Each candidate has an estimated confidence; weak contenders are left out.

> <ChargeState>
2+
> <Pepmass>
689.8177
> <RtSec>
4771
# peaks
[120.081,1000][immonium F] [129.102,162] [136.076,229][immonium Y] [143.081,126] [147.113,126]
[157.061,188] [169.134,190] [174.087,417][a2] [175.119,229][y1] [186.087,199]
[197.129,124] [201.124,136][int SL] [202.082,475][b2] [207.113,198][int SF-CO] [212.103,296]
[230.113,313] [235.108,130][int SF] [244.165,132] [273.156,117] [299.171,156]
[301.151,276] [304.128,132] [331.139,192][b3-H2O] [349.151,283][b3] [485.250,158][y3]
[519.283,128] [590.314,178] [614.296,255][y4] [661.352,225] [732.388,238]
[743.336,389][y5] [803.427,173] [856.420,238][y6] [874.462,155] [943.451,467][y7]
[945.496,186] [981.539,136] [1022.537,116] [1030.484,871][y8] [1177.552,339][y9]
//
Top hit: NSFSSLEEFYR (99%)
Monoisotopic mass: 1377.6201 Da
Matched intensity: 60%
Backbone bonds with an ion: 8 of 10
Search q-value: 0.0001
Source protein: Ankyrin repeat protein 1 (GL50803_0014859, A8B5K6)
Organism: Giardia intestinalis
Precursor neutral mass: 1377.621 Da
Residues whose order the peaks leave open: N1-S2, F9-Y10

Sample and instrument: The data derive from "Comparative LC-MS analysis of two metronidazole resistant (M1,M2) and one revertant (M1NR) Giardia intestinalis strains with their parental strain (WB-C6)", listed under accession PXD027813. Taxonomy: Giardia lamblia ATCC 50803. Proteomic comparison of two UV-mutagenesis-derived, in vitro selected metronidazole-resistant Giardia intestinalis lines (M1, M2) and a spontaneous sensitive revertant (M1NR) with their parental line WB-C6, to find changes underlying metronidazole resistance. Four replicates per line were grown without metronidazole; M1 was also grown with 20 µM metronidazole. Experimental condition: material: trophozoite cells; medium: TYI-S-33; strain: WB-C6; genotype: parental, metronidazole sensitive. Protein cleavage by trypsin. For these measurements the instrument was Q Exactive Plus and fragmentation was done by HCD.